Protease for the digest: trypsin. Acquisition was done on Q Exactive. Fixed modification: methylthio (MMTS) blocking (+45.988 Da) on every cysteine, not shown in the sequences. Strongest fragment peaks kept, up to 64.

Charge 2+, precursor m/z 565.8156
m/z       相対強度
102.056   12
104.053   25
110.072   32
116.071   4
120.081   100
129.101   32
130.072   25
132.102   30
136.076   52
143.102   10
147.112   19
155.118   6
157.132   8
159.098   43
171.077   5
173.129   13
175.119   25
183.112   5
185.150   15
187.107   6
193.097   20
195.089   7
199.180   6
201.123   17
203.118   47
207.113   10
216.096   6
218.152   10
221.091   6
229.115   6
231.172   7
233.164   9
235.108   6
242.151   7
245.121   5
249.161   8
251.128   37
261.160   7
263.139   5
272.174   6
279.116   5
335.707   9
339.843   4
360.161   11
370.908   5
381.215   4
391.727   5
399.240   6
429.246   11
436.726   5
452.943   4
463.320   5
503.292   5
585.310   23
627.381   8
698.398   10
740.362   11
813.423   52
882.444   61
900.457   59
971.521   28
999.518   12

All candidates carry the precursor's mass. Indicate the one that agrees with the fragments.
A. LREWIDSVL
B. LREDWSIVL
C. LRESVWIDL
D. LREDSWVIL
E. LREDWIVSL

Answer: A, LREWIDSVL.

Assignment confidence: secure
Interpreted peaks:
ion	m/z
y1	132.102
y2	231.172
b3	399.240
b4	585.310
b5	698.398
b6	813.423
b7	900.457
b8	999.518
b7-H2O	882.444
imm(E)	102.056